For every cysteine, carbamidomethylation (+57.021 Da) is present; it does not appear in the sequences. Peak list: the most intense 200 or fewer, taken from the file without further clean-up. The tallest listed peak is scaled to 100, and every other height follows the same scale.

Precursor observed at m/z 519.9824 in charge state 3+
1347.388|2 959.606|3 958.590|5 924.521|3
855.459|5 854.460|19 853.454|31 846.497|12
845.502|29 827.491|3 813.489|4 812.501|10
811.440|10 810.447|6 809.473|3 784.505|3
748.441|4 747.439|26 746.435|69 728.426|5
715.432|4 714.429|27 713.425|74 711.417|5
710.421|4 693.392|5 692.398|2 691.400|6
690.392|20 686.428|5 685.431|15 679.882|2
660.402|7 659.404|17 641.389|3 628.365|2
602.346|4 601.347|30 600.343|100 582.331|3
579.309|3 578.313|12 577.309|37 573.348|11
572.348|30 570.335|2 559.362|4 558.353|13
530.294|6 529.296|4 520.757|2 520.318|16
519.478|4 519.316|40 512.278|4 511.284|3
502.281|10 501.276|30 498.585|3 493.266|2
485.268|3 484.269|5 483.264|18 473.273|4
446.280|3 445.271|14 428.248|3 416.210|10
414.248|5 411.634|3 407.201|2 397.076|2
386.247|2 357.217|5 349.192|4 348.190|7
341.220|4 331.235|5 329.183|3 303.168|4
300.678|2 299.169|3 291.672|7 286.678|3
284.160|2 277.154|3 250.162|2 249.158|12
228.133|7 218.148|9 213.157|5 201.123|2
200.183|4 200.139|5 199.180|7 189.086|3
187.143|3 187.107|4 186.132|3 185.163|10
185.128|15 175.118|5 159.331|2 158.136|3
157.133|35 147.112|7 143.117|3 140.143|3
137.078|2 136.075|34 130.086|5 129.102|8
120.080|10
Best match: RTGVSVLVSTLNIAK
Match confidence: near certain
PTMs: none | Chemical formula: C68H124N20O21 | Monoisotopic mass: 1556.9250 Da | Precursor error: +0.2 ppm | Explained intensity: 63% | Cleavages seen: 11 of 14 | Neutral mass: 1556.925 Da | Order not shown by the fragments: R1-V4
Labelled peaks: y1-H2O (129.102) | y1-NH3 (130.086) | y1 (147.112) | internal-IA-CO (157.133) | internal-IA-CO iso1 (158.136) | internal-IA (185.128) | internal-VL-CO (185.163) | internal-IA iso1 (186.132) | internal-VS (187.107) | internal-ST (189.086) | y2-H2O (200.139) | y2-NH3 (201.123) | internal-VL (213.157) | y2 (218.148) | internal-LN (228.133) | b6-H2O 2+ (291.672) | internal-NIA (299.169) | b6 2+ (300.678) | internal-TLN (329.183) | y3 (331.235) | b7 2+ (357.217) | a4 (386.247) | b4 (414.248) | internal-STLN (416.210) | y4-NH3 (428.248) | y4 (445.271) | b5-H2O (483.264) | b5-H2O iso1 (484.269) | b5 (501.276) | b5 iso1 (502.281) | y5 (558.353) | a6 (572.348) | a6 iso1 (573.348) | b6-H2O (582.331) | b6 (600.343) | b6 iso1 (601.347) | b6 iso2 (602.346) | y6-H2O (641.389) | y6 (659.404) | y6 iso1 (660.402) | a7 (685.431) | b7 (713.425) | b7 iso1 (714.429) | b7 iso2 (715.432) | y7-H2O (728.426) | y7 (746.435) | y7 iso1 (747.439) | y7 iso2 (748.441) | b8 (812.501) | y8-H2O (827.491) | y8 (845.502) | y9 (958.590)

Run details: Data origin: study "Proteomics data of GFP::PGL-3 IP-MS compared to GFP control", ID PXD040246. The sample material stems from Caenorhabditis elegans. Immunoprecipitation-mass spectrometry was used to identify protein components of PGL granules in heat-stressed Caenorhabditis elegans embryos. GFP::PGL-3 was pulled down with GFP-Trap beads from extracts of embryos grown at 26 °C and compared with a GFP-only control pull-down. Embryo extracts incubated with GFP-Trap beads, washed, boiled in SDS buffer, SDS-PAGE and in-gel digestion; nanoLC (C18, 73-min gradient) on Orbitrap Exploris 480 with FAIMS Pro (CV -45/-65), DDA, label-free quantification. The sample: material: embryos; treatment: heat stress (26 °C); extract: GFP-Trap immunoprecipitation. The protease used was trypsin. Acquisition details: instrument Orbitrap Exploris 480, fragmentation HCD.